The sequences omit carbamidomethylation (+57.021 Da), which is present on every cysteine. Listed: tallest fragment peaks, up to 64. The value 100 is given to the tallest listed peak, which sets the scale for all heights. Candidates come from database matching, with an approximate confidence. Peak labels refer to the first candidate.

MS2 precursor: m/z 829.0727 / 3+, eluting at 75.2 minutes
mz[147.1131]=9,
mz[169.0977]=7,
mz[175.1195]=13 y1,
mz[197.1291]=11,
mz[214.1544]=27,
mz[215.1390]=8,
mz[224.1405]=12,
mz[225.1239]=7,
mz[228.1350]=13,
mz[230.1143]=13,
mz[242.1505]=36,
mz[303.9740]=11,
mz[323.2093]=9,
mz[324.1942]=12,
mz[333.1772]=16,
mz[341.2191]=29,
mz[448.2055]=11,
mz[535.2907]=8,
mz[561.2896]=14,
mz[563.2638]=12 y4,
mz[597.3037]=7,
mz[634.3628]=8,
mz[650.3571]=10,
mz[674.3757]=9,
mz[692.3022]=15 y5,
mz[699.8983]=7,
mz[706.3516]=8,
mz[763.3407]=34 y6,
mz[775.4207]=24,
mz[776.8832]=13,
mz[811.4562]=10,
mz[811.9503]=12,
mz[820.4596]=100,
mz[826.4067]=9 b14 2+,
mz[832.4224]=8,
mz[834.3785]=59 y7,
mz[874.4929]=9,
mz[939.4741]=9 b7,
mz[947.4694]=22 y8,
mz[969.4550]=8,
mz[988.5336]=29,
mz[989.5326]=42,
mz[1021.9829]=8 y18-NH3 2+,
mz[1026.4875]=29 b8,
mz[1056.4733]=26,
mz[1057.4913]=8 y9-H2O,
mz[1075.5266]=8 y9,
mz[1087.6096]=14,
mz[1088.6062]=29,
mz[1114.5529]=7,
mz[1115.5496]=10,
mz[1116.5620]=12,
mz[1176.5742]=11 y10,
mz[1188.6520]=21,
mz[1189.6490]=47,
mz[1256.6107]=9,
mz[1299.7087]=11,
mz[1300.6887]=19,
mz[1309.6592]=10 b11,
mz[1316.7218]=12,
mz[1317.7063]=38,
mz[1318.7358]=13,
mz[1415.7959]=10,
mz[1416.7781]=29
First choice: VYYREDLSPSVTQLAAECVQ[Deamidated]R (confidence 0.98)
Modified residues: deamidation on Q20
Molecular formula: C107H169N29O37S
Monoisotopic mass: 2484.1955 Da
Matched intensity: 22%
Backbone bonds with an ion: 10 of 20
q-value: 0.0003
From protein: Nidogen-1 (NID1, A6QNS6)
Taxon: Bos taurus

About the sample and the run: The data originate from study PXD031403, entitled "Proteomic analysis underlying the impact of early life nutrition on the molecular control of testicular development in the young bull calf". In terms of species, the sample is from Bos taurus. Testis tissue homogenized, digested with PreOmics iST kit; label-free DDA on Q Exactive HF-X with M-Class UPLC, C18 column, 85 min gradient. Conditions of this sample: material: testes parenchyma. The digesting enzyme was trypsin. The spectra were recorded with HCD fragmentation.